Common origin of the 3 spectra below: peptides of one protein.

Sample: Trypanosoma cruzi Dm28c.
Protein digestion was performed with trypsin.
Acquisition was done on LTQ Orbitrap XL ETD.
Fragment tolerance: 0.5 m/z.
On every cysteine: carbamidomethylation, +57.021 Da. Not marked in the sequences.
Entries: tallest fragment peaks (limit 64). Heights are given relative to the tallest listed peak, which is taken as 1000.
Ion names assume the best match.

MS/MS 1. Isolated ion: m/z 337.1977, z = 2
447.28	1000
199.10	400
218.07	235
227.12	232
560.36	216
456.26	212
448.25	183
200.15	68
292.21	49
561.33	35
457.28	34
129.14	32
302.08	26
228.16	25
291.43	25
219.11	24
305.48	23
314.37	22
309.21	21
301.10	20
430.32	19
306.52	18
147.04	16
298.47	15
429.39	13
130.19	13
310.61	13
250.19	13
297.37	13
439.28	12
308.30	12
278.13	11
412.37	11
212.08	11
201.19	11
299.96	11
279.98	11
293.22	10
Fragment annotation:
mz,ion
129.14,y1-18
199.10,a2
218.07,y2
227.12,b2
447.28,y5
448.25,y5 13C
456.26,b5
457.28,b5 13C
560.36,y6
561.33,y6 13C
Top hit: LIGDGAK
Conf.: highly likely

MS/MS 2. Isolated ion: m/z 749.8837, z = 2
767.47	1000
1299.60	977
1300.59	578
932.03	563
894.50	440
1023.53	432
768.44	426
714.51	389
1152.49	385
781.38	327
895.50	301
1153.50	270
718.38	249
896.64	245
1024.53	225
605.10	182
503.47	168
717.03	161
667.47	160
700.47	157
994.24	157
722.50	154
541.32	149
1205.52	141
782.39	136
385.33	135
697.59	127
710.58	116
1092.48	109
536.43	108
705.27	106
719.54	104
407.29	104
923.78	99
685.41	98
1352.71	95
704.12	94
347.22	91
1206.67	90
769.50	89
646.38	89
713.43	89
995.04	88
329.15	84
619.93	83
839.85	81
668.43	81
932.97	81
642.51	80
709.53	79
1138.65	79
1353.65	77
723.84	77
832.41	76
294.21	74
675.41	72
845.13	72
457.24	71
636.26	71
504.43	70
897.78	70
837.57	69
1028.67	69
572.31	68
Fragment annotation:
mz,ion
294.21,y2
329.15,b3-18
347.22,b3
407.29,y3
536.43,y4
667.47,y5
668.43,y5 13C
714.51,y11^2
718.38,b6
719.54,b6 13C
781.38,y6
782.39,y6 13C
832.41,b7
894.50,y7
895.50,y7 13C
1023.53,y8
1024.53,y8 13C
1092.48,b9
1152.49,y9
1153.50,y9 13C
1205.52,b10
1206.67,b10 13C
1299.60,y10
1300.59,y10 13C
1352.71,b11
1353.65,b11 13C
Top hit: AKFEELNMELFK
Conf.: almost certain

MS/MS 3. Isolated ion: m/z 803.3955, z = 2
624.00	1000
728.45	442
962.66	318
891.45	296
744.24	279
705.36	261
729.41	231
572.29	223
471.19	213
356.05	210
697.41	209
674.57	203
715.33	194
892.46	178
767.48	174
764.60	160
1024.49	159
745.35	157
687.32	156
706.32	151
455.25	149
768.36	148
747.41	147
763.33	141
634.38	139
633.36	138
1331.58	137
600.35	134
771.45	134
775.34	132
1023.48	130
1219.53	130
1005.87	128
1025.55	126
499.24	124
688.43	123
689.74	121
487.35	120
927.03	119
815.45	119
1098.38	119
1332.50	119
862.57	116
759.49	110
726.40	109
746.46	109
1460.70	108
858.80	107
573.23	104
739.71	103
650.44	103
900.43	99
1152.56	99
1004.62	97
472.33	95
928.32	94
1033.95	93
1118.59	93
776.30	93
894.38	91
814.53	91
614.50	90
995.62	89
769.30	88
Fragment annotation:
mz,ion
487.35,y4
624.00,y11^2
634.38,y5
674.57,y12^2
687.32,a6 or y6-18
697.41,b6-18
705.36,y6
706.32,y6 13C
715.33,b6
775.34,y7-17
814.53,b7
891.45,y8
892.46,y8 13C
1331.58,b12
1332.50,b12 13C
Top hit: [Gln->pyro-Glu]-QFTPEEVSAM[Oxidation]VLQK
Conf.: almost certain

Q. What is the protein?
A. Glucose-regulated protein 78 (TCDM_08367, V5BCB8).

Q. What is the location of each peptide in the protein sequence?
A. LIGDGAK (73-79), QFTPEEVSAMVLQK (137-150), AKFEELNMELFK (322-333).

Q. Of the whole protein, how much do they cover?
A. They cover 33 of 651 residues (5%).